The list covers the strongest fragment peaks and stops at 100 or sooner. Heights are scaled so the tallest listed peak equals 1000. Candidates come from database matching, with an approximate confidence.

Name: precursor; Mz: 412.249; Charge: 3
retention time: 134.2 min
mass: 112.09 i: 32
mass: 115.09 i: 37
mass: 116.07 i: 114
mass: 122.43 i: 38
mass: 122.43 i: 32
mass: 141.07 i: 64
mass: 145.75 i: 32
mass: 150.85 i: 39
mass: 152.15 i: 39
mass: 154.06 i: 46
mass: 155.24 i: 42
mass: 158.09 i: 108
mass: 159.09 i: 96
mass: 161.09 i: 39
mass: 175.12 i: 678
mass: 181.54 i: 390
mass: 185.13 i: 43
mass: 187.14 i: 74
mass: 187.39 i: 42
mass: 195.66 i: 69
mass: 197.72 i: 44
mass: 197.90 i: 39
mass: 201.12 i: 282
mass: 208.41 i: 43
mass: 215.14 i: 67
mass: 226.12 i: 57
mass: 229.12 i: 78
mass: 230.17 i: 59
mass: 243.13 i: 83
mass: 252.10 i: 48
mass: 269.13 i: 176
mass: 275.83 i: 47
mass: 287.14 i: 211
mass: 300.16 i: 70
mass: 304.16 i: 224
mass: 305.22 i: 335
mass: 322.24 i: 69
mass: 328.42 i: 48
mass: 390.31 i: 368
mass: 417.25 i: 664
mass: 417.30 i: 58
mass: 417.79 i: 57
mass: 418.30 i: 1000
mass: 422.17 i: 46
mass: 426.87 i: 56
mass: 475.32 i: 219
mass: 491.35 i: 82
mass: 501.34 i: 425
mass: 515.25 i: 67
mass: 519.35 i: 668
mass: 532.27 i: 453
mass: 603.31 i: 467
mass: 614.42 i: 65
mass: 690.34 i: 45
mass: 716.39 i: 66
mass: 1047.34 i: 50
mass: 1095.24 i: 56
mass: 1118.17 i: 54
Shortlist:
- (+304.21)-LTLADIER, almost certain
Backbone bonds with an ion: 7 of 7
Protein match: Electrogenic aspartate/glutamate antiporter SLC25A12, mitochondrial (Slc25a12, Q8BH59)
Order not shown by the fragments: none
Fragment annotation: b1+ 418.30; y1+ 175.12; b2+ 519.35; y3+ 417.25; y5+ 603.31; y4+ 532.27; b2-H2O+ 501.34; a1+ 390.31; tag ion 305.22; internal-DI-CO 201.12; y2+ 304.16; y2-NH3+ 287.14; y1-NH3+ 158.09; internal-IE 243.13; a2+ 491.35; internal-DI 229.12; internal-TL-CO 187.14; internal-LAD 300.16; y4-NH3+ 515.25; internal-TL 215.14; y6+ 716.39; b3-H2O+ 614.42; internal-LA 185.13; imm R-NH3 112.09

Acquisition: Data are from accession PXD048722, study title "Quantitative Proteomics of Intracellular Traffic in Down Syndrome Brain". Origin (species): Mus musculus. Conditions of this sample: strain: Ts65Dn x B6C3F1 offspring; material: cerebral cortex synaptic fraction; extract: Triton-insoluble synaptic fraction. The digestion used trypsin. Recorded on Orbitrap Fusion.